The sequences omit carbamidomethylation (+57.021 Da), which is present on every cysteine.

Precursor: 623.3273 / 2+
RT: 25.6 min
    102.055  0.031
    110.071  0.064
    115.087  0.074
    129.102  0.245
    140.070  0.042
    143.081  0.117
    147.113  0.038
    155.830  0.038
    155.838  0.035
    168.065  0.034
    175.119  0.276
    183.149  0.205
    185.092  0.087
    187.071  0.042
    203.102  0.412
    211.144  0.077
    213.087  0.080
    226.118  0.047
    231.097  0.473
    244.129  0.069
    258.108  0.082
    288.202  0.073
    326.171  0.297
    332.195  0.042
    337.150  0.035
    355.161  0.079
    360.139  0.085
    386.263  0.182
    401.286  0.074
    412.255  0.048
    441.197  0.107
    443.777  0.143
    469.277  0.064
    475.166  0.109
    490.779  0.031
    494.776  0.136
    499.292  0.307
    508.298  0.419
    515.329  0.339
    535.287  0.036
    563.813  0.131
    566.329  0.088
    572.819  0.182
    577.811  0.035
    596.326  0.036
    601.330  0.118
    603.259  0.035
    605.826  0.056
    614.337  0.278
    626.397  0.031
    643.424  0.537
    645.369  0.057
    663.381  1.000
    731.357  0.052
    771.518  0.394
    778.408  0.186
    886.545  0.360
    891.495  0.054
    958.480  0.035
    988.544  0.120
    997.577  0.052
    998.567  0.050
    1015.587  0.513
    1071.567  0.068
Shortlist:
1. AADPIDPPGPPAK - secure
Modifications: none; Chemical formula: C56H88N14O18; Calculated mass: 1244.6401 Da; Mass error: -0.0 ppm; Share of listed intensity explained: 29%; Backbone bonds with an ion: 9 of 12; Protein: Titin (TTN, Q8WZ42); Residues: 28087-28099; Taxon: Homo sapiens; Order not shown by the fragments: P10-A12
Marked peaks:
  115.09 a2+
  129.10 y1-H2O+
  143.08 b2+
  147.11 y1+
  258.11 b3+
  326.17 internal DPI
  332.20 y7++
  337.15 b4-H2O+
  355.16 b4+
  412.26 y4+
  441.20 internal DPID
  469.28 y5+
  494.78 y10++
  566.33 y6+
  663.38 y7+
  778.41 y8+
  891.50 y9+
  988.54 y10+

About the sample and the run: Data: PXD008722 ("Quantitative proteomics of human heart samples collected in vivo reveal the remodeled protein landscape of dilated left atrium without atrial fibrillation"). Sample from Homo sapiens. The sample: material: right atrium biopsy; clinical group: mitral valve regurgitation; fraction: 1. The digest was prepared with trypsin. Mass spectrometer Q Exactive, fragmentation HCD.